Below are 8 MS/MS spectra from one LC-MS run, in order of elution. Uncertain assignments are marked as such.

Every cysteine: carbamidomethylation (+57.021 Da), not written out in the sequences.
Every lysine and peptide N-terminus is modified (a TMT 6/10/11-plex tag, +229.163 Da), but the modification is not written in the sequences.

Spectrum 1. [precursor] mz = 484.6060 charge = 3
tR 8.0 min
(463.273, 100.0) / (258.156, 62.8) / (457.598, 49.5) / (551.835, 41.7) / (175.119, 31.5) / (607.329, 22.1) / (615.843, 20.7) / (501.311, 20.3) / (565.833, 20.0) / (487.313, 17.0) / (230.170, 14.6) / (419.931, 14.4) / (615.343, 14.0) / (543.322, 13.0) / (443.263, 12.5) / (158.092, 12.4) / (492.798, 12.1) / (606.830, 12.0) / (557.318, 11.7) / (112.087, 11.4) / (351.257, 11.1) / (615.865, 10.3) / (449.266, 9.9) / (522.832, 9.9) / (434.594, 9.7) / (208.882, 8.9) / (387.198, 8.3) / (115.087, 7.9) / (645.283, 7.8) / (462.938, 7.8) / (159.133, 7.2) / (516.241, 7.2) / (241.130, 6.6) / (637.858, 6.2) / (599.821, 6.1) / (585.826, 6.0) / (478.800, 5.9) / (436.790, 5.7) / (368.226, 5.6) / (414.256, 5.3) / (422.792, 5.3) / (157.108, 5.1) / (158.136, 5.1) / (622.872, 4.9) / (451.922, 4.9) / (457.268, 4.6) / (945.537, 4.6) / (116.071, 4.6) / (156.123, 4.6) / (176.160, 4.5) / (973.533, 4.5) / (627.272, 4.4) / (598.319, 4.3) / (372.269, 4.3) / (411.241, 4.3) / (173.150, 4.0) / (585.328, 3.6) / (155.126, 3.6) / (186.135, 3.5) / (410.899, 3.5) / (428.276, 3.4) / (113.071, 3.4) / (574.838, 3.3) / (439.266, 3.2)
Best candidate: KREEEM(ox)R (confidence 0.75)
Peaks accounted for:
(463.273, 100.0) (parent-CH4SO+++) / (258.156, 62.8) (y2-CH4SO+) / (457.598, 49.5) (unknown) / (551.835, 41.7) (unknown) / (175.119, 31.5) (y1+) / (607.329, 22.1) (unknown) / (615.843, 20.7) (unknown) / (501.311, 20.3) (b4++) / (565.833, 20.0) (b5++) / (487.313, 17.0) (unknown) / (230.170, 14.6) (whole tag) / (419.931, 14.4) (unknown) / (615.343, 14.0) (unknown) / (543.322, 13.0) (unknown) / (443.263, 12.5) (unknown) / (158.092, 12.4) (y1-NH3+) / (492.798, 12.1) (b4-NH3++) / (606.830, 12.0) (unknown) / (557.318, 11.7) (b5-NH3++) / (112.087, 11.4) (immonium R-NH3) / (351.257, 11.1) (unknown) / (615.865, 10.3) (unknown) / (449.266, 9.9) (unknown) / (522.832, 9.9) (unknown) / (434.594, 9.7) (unknown) / (208.882, 8.9) (unknown) / (387.198, 8.3) (y3-CH4SO+) / (115.087, 7.9) (unknown) / (645.283, 7.8) (y5-CH4SO+) / (462.938, 7.8) (unknown) / (159.133, 7.2) (unknown) / (516.241, 7.2) (y4-CH4SO+) / (241.130, 6.6) (unknown) / (637.858, 6.2) (unknown) / (599.821, 6.1) (unknown) / (585.826, 6.0) (unknown) / (478.800, 5.9) (unknown) / (436.790, 5.7) (b3++) / (368.226, 5.6) (unknown) / (414.256, 5.3) (unknown) / (422.792, 5.3) (unknown) / (157.108, 5.1) (y1-H2O+) / (158.136, 5.1) (unknown) / (622.872, 4.9) (unknown) / (451.922, 4.9) (unknown) / (457.268, 4.6) (unknown) / (945.537, 4.6) (unknown) / (116.071, 4.6) (unknown) / (156.123, 4.6) (unknown) / (176.160, 4.5) (unknown) / (973.533, 4.5) (unknown) / (627.272, 4.4) (unknown) / (598.319, 4.3) (unknown) / (372.269, 4.3) (b2++) / (411.241, 4.3) (unknown) / (173.150, 4.0) (unknown) / (585.328, 3.6) (unknown) / (155.126, 3.6) (unknown) / (186.135, 3.5) (unknown) / (410.899, 3.5) (unknown) / (428.276, 3.4) (b3-NH3++) / (113.071, 3.4) (unknown) / (574.838, 3.3) (unknown) / (439.266, 3.2) (unknown)

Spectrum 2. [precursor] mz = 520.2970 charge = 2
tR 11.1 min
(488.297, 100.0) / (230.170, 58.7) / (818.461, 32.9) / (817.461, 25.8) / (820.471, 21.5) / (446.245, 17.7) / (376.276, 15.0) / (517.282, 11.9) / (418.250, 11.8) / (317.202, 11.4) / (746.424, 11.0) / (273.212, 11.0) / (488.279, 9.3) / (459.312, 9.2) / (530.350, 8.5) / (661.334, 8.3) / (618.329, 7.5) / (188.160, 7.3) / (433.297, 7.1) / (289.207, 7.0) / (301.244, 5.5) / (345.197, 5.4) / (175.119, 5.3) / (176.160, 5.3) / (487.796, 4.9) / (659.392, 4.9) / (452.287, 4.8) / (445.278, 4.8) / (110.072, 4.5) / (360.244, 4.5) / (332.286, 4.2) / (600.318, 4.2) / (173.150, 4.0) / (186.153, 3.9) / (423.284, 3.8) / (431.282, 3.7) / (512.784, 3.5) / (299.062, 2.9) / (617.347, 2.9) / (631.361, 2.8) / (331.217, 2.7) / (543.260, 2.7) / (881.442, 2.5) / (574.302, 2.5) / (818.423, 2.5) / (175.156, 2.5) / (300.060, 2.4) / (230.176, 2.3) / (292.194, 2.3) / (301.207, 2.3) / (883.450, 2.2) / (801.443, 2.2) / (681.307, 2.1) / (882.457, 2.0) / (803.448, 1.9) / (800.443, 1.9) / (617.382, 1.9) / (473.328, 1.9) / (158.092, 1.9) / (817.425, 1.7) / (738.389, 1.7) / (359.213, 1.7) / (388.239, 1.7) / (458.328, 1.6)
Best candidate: unassigned

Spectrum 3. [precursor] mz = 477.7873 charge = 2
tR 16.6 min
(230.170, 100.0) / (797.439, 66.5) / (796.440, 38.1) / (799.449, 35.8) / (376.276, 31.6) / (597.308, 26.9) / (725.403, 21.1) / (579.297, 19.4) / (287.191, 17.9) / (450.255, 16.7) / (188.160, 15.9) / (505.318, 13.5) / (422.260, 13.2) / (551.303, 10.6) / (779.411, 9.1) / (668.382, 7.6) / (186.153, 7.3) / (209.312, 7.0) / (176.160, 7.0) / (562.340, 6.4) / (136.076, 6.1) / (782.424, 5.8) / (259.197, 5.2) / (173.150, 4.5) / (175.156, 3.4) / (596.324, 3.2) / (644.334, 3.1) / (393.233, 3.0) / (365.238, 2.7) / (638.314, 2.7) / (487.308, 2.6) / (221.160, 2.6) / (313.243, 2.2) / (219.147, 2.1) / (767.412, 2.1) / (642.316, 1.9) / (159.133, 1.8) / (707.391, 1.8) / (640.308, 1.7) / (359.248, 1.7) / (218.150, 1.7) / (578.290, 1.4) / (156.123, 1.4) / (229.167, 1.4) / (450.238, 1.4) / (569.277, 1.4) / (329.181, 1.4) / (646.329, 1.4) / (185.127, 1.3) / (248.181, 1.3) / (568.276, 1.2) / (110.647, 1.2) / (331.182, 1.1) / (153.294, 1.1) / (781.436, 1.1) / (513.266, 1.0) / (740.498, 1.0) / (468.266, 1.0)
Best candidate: no peptide assigned

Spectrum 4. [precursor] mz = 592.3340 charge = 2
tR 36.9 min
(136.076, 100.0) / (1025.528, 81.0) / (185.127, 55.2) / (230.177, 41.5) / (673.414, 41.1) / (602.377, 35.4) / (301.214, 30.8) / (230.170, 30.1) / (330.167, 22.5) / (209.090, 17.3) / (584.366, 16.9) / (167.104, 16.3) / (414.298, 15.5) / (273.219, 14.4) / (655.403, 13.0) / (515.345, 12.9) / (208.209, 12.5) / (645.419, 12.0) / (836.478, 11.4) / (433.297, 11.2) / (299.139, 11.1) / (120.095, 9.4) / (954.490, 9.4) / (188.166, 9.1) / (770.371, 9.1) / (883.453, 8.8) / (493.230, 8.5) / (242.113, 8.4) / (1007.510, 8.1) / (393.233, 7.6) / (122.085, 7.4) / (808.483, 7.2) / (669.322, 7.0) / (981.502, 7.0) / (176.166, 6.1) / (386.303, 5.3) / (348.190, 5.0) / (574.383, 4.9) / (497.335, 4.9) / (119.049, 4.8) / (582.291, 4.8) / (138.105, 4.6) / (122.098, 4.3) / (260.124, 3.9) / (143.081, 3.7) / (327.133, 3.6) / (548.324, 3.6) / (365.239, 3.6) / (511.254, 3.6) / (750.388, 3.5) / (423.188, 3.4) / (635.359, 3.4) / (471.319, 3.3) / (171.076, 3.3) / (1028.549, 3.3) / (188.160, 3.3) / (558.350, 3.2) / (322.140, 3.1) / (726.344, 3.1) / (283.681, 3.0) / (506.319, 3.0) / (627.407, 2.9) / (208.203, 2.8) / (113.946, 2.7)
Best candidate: unassigned

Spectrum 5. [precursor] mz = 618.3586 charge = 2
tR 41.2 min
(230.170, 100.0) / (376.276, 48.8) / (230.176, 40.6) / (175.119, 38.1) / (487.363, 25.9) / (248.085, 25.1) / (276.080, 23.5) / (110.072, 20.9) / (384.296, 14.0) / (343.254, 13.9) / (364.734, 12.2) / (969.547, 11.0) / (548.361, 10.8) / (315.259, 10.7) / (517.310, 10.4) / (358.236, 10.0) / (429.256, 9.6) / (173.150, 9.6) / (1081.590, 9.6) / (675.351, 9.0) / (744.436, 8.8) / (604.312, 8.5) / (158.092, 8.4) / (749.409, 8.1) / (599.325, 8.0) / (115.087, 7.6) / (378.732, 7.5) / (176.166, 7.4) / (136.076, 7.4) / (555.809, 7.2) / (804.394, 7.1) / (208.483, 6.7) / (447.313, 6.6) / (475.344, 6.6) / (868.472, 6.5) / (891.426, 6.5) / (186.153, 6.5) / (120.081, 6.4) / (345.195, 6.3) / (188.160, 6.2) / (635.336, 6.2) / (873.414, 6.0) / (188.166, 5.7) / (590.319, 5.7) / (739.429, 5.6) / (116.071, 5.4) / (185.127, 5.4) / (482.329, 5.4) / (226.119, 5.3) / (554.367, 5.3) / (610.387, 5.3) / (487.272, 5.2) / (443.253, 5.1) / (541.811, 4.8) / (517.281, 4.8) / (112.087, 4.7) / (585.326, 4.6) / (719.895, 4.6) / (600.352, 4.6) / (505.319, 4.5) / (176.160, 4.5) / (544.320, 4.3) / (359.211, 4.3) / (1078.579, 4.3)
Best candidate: none found

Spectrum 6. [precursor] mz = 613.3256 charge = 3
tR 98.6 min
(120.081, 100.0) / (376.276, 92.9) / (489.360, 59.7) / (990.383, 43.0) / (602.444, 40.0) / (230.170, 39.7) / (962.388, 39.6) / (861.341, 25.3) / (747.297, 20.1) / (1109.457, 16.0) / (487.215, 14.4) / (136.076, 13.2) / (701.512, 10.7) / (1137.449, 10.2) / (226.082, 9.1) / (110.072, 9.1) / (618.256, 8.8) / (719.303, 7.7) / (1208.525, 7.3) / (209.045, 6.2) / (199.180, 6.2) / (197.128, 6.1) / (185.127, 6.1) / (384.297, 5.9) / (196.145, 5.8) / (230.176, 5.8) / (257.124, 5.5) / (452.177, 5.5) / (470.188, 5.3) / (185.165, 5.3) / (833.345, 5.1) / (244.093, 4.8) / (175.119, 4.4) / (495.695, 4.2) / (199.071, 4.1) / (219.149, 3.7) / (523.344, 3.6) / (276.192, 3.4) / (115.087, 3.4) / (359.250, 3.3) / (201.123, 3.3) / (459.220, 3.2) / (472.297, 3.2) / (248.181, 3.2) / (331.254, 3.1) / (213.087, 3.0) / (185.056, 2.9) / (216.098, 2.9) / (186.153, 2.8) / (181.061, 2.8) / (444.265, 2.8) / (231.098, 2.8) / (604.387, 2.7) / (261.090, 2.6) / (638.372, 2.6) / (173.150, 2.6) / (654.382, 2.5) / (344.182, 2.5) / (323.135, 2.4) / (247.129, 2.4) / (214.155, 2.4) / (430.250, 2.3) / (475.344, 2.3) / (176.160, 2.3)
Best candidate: unassigned

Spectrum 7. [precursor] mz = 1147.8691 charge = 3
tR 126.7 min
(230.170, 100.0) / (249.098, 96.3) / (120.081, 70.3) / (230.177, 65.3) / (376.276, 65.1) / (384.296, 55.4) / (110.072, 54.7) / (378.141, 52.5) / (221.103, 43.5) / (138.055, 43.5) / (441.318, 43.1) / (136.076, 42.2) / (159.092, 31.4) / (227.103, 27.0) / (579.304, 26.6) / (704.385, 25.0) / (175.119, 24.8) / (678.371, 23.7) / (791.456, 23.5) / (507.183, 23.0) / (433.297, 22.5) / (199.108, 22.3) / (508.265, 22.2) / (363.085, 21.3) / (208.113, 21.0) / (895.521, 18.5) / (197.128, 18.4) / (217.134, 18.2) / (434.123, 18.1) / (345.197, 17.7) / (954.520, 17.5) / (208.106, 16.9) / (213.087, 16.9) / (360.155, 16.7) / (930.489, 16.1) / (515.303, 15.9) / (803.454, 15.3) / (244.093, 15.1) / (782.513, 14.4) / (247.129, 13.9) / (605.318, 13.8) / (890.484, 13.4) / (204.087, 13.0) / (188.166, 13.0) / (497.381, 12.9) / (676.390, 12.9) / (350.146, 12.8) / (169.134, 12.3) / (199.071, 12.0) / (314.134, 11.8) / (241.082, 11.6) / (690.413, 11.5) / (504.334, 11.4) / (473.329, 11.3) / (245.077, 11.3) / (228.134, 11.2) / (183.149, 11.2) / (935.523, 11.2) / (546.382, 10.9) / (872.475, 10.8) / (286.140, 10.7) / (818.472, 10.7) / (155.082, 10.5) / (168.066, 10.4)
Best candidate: none found

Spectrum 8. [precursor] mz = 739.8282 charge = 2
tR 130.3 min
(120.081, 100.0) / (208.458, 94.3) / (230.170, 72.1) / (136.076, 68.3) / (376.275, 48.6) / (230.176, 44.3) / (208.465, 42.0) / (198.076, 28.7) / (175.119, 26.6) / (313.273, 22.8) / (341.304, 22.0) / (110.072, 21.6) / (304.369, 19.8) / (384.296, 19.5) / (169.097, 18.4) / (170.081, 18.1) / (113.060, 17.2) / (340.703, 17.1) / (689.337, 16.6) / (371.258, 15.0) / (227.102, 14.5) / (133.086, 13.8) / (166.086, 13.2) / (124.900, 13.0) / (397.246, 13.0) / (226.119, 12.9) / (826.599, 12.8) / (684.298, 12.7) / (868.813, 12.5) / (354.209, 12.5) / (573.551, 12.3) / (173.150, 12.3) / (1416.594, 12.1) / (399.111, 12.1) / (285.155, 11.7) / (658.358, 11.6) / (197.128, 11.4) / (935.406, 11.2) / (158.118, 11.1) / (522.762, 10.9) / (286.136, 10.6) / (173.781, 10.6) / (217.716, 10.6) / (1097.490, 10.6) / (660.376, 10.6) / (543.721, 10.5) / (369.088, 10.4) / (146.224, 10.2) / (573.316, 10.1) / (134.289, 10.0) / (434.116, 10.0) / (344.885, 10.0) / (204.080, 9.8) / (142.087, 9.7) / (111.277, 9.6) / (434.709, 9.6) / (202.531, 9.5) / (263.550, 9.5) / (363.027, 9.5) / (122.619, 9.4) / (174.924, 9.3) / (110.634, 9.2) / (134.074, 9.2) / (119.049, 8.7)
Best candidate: unassigned

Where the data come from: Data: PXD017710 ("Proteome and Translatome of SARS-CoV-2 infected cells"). Organism(s): Homo sapiens. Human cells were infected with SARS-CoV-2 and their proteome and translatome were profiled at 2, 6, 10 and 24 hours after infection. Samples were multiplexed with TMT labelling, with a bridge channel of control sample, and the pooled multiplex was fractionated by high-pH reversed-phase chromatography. Recorded for this sample: run type: fraction series; material: cells; fraction: 3. Cleaved with trypsin. Data were collected with HCD fragmentation on Q Exactive HF.